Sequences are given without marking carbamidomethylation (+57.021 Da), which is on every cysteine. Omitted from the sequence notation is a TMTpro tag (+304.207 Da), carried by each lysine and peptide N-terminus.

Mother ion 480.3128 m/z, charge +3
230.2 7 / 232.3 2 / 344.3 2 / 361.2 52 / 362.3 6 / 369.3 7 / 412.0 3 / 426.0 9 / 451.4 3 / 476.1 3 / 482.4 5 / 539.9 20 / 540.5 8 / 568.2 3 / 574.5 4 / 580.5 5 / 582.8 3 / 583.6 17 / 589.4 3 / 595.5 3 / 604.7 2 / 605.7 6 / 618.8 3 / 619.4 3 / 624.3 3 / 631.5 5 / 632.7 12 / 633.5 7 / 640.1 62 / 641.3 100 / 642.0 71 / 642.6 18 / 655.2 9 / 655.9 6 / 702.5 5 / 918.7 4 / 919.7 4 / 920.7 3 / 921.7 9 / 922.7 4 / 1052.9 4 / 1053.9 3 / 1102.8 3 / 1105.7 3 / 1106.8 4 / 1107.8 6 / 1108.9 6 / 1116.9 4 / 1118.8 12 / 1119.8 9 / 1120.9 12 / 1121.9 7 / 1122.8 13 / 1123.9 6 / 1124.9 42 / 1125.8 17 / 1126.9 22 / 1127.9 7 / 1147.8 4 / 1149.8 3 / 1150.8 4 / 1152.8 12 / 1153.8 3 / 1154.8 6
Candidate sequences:
1) KIIDSVR	99%
Modified residues: only the fixed ones; Calculated mass: 1437.9164 Da; Mass error: +0.1 ppm; Explained intensity: 18%; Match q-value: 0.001; Protein's organism: Homo sapiens; Neutral mass: 1437.917 Da; Residues the ladder does not order: none
What each peak is: 361.2 [y_3], 476.1 [y_4], 589.4 [y_5], 702.5 [y_6], 426.0 [b_2++], 539.9 [b_4++], 583.6 [b_5++], 632.7 [b_6++], 362.3 [y_3 iso1]

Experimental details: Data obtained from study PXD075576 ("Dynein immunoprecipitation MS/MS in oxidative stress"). Organism(s): Homo sapiens. The sample was digested using trypsin. The instrument was Orbitrap Eclipse, and the fragmentation method was HCD. Fragments were measured at unit resolution, so match them within 0.5 m/z.